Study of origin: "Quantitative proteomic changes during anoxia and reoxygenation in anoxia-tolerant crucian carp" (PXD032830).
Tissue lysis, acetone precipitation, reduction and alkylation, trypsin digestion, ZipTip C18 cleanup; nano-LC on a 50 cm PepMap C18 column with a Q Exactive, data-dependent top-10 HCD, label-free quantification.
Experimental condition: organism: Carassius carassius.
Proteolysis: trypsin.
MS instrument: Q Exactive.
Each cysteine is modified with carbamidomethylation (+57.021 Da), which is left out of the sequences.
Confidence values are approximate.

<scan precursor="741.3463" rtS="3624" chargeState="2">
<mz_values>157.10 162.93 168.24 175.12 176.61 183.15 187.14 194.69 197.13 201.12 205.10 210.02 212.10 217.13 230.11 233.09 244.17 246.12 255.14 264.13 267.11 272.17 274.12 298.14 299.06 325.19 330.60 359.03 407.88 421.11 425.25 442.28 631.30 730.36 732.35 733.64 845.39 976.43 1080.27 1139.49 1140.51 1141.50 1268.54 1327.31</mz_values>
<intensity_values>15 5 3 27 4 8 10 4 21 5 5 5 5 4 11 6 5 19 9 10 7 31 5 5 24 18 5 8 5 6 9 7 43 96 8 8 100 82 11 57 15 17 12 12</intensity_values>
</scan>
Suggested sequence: LTQYMDVNNMPR, probability 99%
Cleavages seen: 7 of 11
Observed mass: 1480.678 Da
Residues the ladder does not order: L1-Q3, N8-M10
Fragment assignments:
y7 845.39
y6 730.36
y8 976.43
y9 1139.49
y5 631.30
y2 272.17
y1 175.12
b2-H2O 197.13
b3-H2O 325.19
internal TQ 230.11
a2 187.14
y2-NH3 255.14
parent-H2O++ 732.35
internal TQ-H2O 212.10